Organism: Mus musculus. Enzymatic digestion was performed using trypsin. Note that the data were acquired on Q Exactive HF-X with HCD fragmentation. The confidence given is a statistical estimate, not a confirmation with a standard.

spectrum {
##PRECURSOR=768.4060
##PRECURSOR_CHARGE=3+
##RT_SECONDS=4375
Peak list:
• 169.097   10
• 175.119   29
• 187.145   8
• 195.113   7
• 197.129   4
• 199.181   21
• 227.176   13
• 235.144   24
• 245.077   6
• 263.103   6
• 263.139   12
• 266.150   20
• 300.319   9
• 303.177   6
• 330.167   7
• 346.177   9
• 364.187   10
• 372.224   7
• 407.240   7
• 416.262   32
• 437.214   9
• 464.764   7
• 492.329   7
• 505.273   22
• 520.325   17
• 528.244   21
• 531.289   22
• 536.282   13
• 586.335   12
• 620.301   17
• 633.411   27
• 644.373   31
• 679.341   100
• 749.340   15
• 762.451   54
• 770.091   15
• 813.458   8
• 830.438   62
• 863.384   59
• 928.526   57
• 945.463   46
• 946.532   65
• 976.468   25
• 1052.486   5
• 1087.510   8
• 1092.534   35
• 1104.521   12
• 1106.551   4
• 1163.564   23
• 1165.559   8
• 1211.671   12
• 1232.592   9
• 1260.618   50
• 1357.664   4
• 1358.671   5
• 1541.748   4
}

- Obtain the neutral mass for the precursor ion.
  Applying (m/z − 1.00728) × 3 yields 2302.196 Da.

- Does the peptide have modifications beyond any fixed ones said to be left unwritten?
  No, none.

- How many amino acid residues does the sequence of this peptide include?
  21 amino acid residues.

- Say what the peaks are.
  * 175.119 = y1 +R
* 303.177 = y2 +Q
* 416.262 = y3 +L
* 531.289 = y4 +D
* 266.150 = y4^2
* 644.373 = y5 +L
* 830.438 = y7 +GE
* 945.463 = y8 +D
* 1092.534 = y9 +F
* 1163.564 = y10 +A
* 1260.618 = y11 +P
* 1357.664 = y12 +P
* 679.341 = y12^2
* 1541.748 = y14 +PS
* 227.176 = b2 +IL
* 520.325 = b5 +VGH
* 633.411 = b6 +L
* 762.451 = b7 +E
* 946.532 = b9 +PS
* 1211.671 = b12 +PPA
* 928.526 = b9-H2O
* 464.764 = b9-H2O^2
* 199.181 = a2
* 492.329 = a5
* 169.097 = int(PA)
* 195.113 = int(PP)
* 263.103 = int(FD)
* 407.240 = int(LVGH)
* 437.214 = int(GHLE)
* 528.244 = int(PPAFD)
* 1358.671 = y12 isotope

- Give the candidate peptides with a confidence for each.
  1. ILVGHLEPSPPAFDGELDLQR (99%)

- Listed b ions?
  b2, b5, b6, b7, b9 and b12.